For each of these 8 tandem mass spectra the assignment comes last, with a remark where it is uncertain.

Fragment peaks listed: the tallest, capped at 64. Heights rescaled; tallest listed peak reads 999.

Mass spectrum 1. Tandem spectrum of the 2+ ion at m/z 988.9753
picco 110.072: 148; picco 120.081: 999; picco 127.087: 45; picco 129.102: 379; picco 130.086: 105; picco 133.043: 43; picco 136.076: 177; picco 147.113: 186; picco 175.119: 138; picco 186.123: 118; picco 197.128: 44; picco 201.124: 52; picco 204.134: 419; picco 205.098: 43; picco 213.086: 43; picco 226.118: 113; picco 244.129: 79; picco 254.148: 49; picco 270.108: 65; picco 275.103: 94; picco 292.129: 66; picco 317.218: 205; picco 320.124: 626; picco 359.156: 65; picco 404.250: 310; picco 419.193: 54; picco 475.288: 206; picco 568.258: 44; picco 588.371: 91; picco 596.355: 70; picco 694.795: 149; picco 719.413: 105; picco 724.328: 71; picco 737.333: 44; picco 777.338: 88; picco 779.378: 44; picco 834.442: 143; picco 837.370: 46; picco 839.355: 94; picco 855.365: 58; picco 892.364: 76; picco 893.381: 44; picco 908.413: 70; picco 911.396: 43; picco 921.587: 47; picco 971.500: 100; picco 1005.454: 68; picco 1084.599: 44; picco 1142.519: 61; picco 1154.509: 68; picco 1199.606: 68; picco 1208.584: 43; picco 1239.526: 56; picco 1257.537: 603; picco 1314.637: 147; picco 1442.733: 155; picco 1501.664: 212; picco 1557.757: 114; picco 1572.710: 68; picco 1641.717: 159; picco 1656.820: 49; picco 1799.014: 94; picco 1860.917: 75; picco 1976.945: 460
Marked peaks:
| m/z | ion |
|---|---|
| 110.07 | immonium H |
| 120.08 | immonium F |
| 129.10 | y1-H2O |
| 130.09 | y1-NH3 |
| 147.11 | y1 |
| 186.12 | y2-H2O |
| 201.12 | SL internal |
| 204.13 | y2 |
| 205.10 | GF internal |
| 244.13 | DK internal |
| 292.13 | a3 |
| 317.22 | y3 |
| 320.12 | b3 |
| 359.16 | DKD internal |
| 404.25 | y4 |
| 419.19 | b4 |
| 475.29 | y5 |
| 588.37 | y6 |
| 694.80 | b12++ |
| 719.41 | y7 |
| 777.34 | b7 |
| 779.38 | y14++ |
| 834.44 | y8 |
| 892.36 | b8 |
| 971.50 | y9 |
| 1005.45 | b9 |
| 1142.52 | b10 |
| 1199.61 | y11 |
| 1239.53 | b11-H2O |
| 1257.54 | b11 |
| 1314.64 | y12 |
| 1442.73 | y13 |
| 1501.66 | b13 |
| 1557.76 | y14 |
| 1572.71 | b14 |
| 1641.72 | b15-H2O |
| 1656.82 | y15 |
| 1860.92 | y17 |
Peptide: DGFVDKDDLHDMLASLGK picked at isotope +1
Conf.: near certain
Modifications: none

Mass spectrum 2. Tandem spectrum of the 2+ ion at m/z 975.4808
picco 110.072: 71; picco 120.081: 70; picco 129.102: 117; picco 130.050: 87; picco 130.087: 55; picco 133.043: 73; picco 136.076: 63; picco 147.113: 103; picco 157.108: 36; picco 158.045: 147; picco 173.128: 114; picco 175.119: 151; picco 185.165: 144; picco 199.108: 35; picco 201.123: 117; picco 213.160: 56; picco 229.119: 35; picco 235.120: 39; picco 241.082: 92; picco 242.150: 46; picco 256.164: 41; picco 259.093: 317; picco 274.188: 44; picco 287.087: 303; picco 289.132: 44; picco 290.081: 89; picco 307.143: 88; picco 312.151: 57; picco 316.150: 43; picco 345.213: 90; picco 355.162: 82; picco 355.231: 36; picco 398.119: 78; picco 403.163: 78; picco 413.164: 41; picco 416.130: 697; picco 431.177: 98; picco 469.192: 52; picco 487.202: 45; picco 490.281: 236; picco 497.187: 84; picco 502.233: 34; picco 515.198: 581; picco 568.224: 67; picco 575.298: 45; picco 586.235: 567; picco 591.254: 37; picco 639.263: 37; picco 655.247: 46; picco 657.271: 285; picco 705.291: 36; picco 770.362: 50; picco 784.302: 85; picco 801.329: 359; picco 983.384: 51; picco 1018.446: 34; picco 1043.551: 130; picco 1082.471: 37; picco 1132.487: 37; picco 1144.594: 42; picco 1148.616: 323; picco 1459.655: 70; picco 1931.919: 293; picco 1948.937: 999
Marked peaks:
| m/z | ion |
|---|---|
| 133.04 | immonium C(cam) |
| 136.08 | immonium Y |
| 157.11 | y1-H2O |
| 175.12 | y1 |
| 289.13 | y2-NH3 |
| 490.28 | y4 |
| 784.30 | b7-NH3 |
| 801.33 | b7 |
| 1132.49 | b10 |
| 1148.62 | y10 |
| 1459.66 | b13 |
| 1948.94 | prec |
Peptide: RPASNC[Carbamidomethyl]DPYAVIDALMR picked at isotope +1
Conf.: toss-up

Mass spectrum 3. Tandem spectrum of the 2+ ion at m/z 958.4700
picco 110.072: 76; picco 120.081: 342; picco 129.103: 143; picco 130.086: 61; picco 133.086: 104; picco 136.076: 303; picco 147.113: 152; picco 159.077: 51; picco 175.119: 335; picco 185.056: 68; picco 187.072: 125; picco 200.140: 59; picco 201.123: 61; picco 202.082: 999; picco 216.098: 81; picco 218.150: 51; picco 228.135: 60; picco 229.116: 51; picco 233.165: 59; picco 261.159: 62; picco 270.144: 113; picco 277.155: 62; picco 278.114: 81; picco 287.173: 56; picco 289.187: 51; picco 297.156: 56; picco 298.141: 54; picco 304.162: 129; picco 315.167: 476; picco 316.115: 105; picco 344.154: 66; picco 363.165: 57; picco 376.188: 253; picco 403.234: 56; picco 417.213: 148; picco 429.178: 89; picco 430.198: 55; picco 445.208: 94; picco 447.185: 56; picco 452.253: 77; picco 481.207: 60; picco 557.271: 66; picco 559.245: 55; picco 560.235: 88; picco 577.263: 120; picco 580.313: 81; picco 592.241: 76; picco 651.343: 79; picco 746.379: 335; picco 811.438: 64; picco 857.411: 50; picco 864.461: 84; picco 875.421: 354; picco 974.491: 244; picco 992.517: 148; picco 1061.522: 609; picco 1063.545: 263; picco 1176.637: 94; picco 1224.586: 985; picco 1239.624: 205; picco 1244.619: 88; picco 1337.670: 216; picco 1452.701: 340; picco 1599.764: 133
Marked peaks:
| m/z | ion |
|---|---|
| 120.08 | immonium F |
| 136.08 | immonium Y |
| 175.12 | y1 |
| 185.06 | b2-NH3 |
| 200.14 | NL-CO internal |
| 201.12 | DI-CO internal |
| 202.08 | b2 |
| 216.10 | SQ internal |
| 228.14 | NL internal |
| 229.12 | DI internal |
| 233.17 | LF-CO internal |
| 261.16 | LF internal |
| 277.16 | IY internal |
| 287.17 | a3 |
| 297.16 | b3-H2O |
| 298.14 | b3-NH3 |
| 304.16 | y2 |
| 315.17 | b3 |
| 344.15 | SQQ internal |
| 376.19 | LFD internal |
| 403.23 | y3 |
| 445.21 | b4-NH3 |
| 560.24 | b5-NH3 |
| 577.26 | b5 |
| 746.38 | y6 |
| 857.41 | y7-H2O |
| 875.42 | y7 |
| 974.49 | y8 |
| 1061.52 | y9 |
| 1224.59 | y10 |
| 1337.67 | y11 |
| 1452.70 | y12 |
| 1599.76 | y13 |
Peptide: SNLFDIYSVESQQVER picked at isotope +2
Conf.: near certain
Modifications: none

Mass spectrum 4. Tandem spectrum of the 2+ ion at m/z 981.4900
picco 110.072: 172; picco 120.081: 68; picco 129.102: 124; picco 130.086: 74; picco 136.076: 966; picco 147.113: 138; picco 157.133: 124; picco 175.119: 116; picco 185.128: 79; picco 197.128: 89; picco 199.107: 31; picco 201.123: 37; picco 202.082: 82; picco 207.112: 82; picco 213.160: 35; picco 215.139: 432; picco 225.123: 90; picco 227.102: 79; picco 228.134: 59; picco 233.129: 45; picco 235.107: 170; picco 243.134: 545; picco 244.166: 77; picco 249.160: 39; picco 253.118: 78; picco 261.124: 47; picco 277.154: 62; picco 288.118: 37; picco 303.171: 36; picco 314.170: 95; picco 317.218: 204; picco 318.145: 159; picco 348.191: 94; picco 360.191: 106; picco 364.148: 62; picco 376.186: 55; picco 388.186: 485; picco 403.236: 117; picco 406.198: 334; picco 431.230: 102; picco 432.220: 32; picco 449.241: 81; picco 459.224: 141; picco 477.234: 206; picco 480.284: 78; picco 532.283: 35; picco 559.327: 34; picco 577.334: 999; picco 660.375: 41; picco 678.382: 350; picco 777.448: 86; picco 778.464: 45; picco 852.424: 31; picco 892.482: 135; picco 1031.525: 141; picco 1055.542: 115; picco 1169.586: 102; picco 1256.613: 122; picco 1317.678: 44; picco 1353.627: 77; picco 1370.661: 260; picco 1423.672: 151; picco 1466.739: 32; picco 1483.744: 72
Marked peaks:
| m/z | ion |
|---|---|
| 129.10 | y1-H2O |
| 130.09 | y1-NH3 |
| 136.08 | immonium Y |
| 147.11 | y1 |
| 157.13 | AI-CO internal |
| 185.13 | AI internal |
| 199.11 | TP internal |
| 201.12 | VT internal |
| 202.08 | NS internal |
| 207.11 | YA-CO internal |
| 215.14 | a2 |
| 225.12 | b2-H2O |
| 228.13 | IN internal |
| 233.13 | PY-CO internal |
| 235.11 | YA internal |
| 243.13 | b2 |
| 249.16 | LY-CO internal |
| 261.12 | PY internal |
| 277.15 | LY internal |
| 317.22 | y3 |
| 318.15 | PYG internal |
| 348.19 | LYA internal |
| 388.19 | b3-H2O |
| 406.20 | b3 |
| 431.23 | PYGL internal |
| 449.24 | a4 |
| 459.22 | b4-H2O |
| 477.23 | b4 |
| 480.28 | y4 |
| 577.33 | y5 |
| 660.38 | y6-H2O |
| 678.38 | y6 |
| 777.45 | y7 |
| 892.48 | y8 |
| 1055.54 | y9 |
| 1169.59 | y10 |
| 1256.61 | y11 |
| 1353.63 | y12-NH3 |
| 1370.66 | y12 |
| 1483.74 | y13 |
Peptide: ELYAINSNYDVTPYGLK picked at isotope +2
Conf.: near certain
Modifications: none

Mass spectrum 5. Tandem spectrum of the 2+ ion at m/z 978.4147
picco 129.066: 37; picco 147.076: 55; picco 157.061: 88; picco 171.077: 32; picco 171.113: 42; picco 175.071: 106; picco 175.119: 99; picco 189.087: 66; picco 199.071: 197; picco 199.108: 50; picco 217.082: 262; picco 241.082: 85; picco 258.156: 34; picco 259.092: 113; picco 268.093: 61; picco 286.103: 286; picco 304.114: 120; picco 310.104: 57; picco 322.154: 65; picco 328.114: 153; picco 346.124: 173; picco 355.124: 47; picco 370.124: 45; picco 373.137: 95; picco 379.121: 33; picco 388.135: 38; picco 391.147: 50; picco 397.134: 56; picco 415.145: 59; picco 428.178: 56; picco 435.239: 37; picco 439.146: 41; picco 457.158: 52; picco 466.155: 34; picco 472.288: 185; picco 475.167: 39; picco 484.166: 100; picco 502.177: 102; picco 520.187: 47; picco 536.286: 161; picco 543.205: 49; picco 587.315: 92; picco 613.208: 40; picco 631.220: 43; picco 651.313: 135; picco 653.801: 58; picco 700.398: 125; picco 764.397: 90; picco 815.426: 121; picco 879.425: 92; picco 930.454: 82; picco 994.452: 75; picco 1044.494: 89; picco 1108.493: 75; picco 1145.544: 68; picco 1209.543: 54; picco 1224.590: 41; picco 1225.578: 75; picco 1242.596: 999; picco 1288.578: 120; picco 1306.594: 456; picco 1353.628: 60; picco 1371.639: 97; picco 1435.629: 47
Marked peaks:
| m/z | ion |
|---|---|
| 147.08 | a2 |
| 157.06 | b2-H2O |
| 175.07 | b2 |
| 175.12 | y1 |
| 258.16 | y2-CH4SO |
| 286.10 | b3-H2O |
| 304.11 | b3 |
| 322.15 | y2 |
| 328.11 | ESE-H2O internal |
| 346.12 | ESE internal |
| 373.14 | b4-H2O |
| 391.15 | b4 |
| 428.18 | PTND internal |
| 435.24 | y3 |
| 472.29 | y4-CH4SO |
| 475.17 | ESEE internal |
| 502.18 | b5-H2O |
| 520.19 | b5 |
| 536.29 | y4 |
| 543.21 | PTNDD internal |
| 587.32 | y5-CH4SO |
| 631.22 | b6-H2O |
| 651.31 | y5 |
| 653.80 | y11++ |
| 700.40 | y6-CH4SO |
| 764.40 | y6 |
| 815.43 | y7-CH4SO |
| 879.43 | y7 |
| 930.45 | y8-CH4SO |
| 994.45 | y8 |
| 1044.49 | y9-CH4SO |
| 1108.49 | y9 |
| 1145.54 | y10-CH4SO |
| 1209.54 | y10 |
| 1242.60 | y11-CH4SO |
| 1288.58 | y11-H2O |
| 1306.59 | y11 |
| 1371.64 | y12-CH4SO |
| 1435.63 | y12 |
Peptide: SSESEEPTNDDIDTLM[Oxidation]R picked at isotope +1
Conf.: near certain
Modifications: oxidation on M16

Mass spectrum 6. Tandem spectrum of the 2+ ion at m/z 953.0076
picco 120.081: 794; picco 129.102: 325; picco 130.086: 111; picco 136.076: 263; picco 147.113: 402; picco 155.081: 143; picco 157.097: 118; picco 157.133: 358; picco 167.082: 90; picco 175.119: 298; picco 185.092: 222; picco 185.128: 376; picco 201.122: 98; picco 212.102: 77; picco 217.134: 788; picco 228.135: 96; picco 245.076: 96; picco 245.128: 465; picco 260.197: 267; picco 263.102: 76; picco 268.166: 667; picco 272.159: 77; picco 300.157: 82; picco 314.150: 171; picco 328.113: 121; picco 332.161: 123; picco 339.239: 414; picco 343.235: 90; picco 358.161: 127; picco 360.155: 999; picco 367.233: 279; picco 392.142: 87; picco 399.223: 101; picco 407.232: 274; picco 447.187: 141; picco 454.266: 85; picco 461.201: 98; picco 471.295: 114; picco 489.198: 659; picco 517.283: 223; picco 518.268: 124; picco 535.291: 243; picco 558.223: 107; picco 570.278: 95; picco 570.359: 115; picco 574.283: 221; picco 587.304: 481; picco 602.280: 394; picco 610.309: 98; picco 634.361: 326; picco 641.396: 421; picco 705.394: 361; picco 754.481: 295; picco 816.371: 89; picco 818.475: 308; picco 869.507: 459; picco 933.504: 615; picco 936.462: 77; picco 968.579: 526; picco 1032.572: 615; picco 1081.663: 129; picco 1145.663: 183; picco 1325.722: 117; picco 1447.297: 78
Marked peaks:
| m/z | ion |
|---|---|
| 120.08 | immonium F |
| 129.10 | y1-H2O |
| 130.09 | y1-NH3 |
| 147.11 | y1 |
| 157.13 | a2 |
| 185.13 | b2 |
| 260.20 | y2 |
| 272.16 | b3 |
| 300.16 | DLA internal |
| 314.15 | SPF-H2O internal |
| 332.16 | SPF internal |
| 343.24 | y3-CH4SO |
| 358.16 | DEL internal |
| 360.16 | PFD internal |
| 392.14 | FDE internal |
| 399.22 | VDLA internal |
| 407.23 | y3 |
| 447.19 | SPFD internal |
| 471.30 | y4-CH4SO |
| 489.20 | PFDE internal |
| 517.28 | y4-H2O |
| 518.27 | y4-NH3 |
| 535.29 | y4 |
| 570.36 | y5-CH4SO |
| 602.28 | PFDEL internal |
| 634.36 | y5 |
| 641.40 | y6-CH4SO |
| 705.39 | y6 |
| 754.48 | y7-CH4SO |
| 818.48 | y7 |
| 869.51 | y8-CH4SO |
| 933.50 | y8 |
| 968.58 | y9-CH4SO |
| 1032.57 | y9 |
| 1081.66 | y10-CH4SO |
| 1145.66 | y10 |
| 1325.72 | y12-CH4SO |
Peptide: LASPFDELVDLAVQM[Oxidation]IK
Conf.: near certain
Modifications: oxidation on M15
Termini: one end was not made by the enzyme

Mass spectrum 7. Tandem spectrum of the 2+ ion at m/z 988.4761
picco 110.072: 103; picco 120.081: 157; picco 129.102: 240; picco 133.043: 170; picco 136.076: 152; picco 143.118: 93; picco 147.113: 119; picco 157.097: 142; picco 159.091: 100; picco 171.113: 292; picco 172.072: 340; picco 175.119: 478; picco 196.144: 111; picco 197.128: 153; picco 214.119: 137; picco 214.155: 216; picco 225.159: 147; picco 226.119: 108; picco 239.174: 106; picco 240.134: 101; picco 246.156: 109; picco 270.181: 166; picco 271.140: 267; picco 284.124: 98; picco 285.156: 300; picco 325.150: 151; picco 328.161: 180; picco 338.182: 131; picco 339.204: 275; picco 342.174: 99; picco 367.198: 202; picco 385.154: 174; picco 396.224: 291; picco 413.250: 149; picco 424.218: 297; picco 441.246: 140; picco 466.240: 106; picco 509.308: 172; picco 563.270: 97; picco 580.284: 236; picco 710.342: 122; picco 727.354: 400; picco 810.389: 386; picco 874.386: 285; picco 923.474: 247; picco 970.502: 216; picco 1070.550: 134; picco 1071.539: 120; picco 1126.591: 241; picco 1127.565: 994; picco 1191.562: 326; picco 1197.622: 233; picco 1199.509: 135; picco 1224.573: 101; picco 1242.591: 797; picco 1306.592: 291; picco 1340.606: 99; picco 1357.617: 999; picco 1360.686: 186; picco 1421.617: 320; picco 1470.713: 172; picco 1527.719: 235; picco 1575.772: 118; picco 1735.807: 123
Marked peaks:
| m/z | ion |
|---|---|
| 120.08 | immonium F |
| 136.08 | immonium Y |
| 143.12 | a2 |
| 171.11 | b2 |
| 175.12 | y1 |
| 270.18 | b3 |
| 271.14 | GVN internal |
| 285.16 | NGI internal |
| 328.16 | GVNG internal |
| 338.18 | y2 |
| 367.20 | b4-NH3 |
| 413.25 | a5 |
| 424.22 | b5-NH3 |
| 441.25 | b5 |
| 466.24 | y3 |
| 580.28 | y4 |
| 727.35 | y5 |
| 810.39 | y6-CH4SO |
| 874.39 | y6 |
| 923.47 | y7-CH4SO |
| 1127.57 | y9-CH4SO |
| 1191.56 | y9 |
| 1242.59 | y10-CH4SO |
| 1306.59 | y10 |
| 1357.62 | y11-CH4SO |
| 1421.62 | y11 |
| 1527.72 | y13-CH4SO |
Peptide: IGVNGIDN[Deamidated]GFIM[Oxidation]FNQYR picked at isotope +1
Conf.: very likely
Modifications: deamidation on N8 and oxidation on M12

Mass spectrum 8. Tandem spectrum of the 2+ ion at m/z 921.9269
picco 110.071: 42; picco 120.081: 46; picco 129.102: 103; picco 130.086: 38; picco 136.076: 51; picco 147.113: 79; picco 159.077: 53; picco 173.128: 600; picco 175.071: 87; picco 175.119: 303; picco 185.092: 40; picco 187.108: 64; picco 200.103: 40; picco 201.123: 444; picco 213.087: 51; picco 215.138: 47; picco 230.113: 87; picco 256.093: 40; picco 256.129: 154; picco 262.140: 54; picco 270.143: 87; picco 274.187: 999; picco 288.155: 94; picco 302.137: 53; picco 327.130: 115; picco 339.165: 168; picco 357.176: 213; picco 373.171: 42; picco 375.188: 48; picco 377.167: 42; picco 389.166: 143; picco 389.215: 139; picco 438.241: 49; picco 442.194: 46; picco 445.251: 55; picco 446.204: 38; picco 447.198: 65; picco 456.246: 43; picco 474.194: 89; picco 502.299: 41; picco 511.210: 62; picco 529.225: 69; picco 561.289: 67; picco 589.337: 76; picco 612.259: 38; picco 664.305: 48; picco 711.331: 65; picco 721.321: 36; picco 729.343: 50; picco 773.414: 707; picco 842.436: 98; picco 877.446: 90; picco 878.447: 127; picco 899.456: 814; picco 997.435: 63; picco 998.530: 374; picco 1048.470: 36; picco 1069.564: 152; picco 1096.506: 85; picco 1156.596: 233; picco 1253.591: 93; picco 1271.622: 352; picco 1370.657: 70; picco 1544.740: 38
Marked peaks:
| m/z | ion |
|---|---|
| 159.08 | SA internal |
| 173.13 | a2 |
| 175.07 | SS internal |
| 175.12 | y1 |
| 185.09 | PS internal |
| 187.11 | VS internal |
| 201.12 | b2 |
| 270.14 | b3-H2O |
| 274.19 | y2 |
| 288.16 | b3 |
| 302.14 | SVD internal |
| 357.18 | b4-H2O |
| 373.17 | VDSA internal |
| 375.19 | b4 |
| 389.17 | SSVD internal |
| 389.22 | y3 |
| 456.25 | b5-H2O |
| 502.30 | y4 |
| 729.34 | b8-H2O |
| 773.41 | y7 |
| 842.44 | y8-H3PO4 |
| 899.46 | y9-H3PO4 |
| 997.44 | y9 |
| 998.53 | y10-H3PO4 |
| 1069.56 | y11-H3PO4 |
| 1096.51 | y10 |
| 1156.60 | y12-H3PO4 |
| 1271.62 | y13-H3PO4 |
Peptide: TVSSVDSAVGS[Phospho]PSSIDVR
Conf.: near certain
Modifications: phosphorylation on S11

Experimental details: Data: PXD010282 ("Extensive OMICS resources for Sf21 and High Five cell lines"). Species in the dataset: Spodoptera frugiperda and Trichoplusia ni. The peptides come from proteins digested with trypsin. Peaks come from MaxQuant's processed lists, in which most multiply charged fragments are given as 1+.